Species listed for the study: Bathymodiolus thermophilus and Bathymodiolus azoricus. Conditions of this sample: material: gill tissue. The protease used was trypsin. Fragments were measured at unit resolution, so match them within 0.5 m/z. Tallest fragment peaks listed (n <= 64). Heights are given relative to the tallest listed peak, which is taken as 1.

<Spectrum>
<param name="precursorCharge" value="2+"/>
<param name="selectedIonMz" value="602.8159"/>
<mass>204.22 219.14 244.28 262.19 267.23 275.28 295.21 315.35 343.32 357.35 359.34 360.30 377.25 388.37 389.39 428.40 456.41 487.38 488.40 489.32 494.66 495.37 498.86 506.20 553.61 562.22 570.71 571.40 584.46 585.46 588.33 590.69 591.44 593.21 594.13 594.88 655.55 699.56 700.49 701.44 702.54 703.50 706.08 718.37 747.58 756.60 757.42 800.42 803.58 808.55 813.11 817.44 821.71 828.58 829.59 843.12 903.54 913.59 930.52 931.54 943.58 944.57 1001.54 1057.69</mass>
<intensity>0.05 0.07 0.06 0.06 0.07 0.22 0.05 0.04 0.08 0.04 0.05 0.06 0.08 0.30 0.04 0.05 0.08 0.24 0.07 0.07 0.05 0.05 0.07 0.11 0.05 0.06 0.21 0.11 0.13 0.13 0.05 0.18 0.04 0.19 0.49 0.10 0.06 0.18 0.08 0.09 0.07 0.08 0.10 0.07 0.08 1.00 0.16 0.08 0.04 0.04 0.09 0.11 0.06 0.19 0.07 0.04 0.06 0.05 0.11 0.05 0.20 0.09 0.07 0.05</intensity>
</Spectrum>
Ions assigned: 204.22 y2 | 275.28 y3 | 388.37 y4 | 487.38 y5 | 699.56 y7 | 828.58 y8 | 943.58 y9 | 1057.69 y10 | 262.19 b2 | 377.25 b3 | 506.20 b4 | 718.37 b6 | 817.44 b7 | 930.52 b8 | 1001.54 b9 | 489.32 b4-NH3 | 588.33 b5-NH3 | 800.42 b7-NH3 | 594.13 precursor-H2O++ | 389.39 y4 isotope | 488.40 y5 isotope | 829.59 y8 isotope | 931.54 b8 isotope | 944.57 y9 isotope
Leading candidate: M(ox)NDEVIVIAGK
Est. probability: 99%
Mods: oxidation on M1
Elemental formula: C51H89N13O18S
Calculated mass: 1203.6169 Da
Error: +0.3 ppm
Intensity explained: 43%
Precursor neutral mass: 1203.617 Da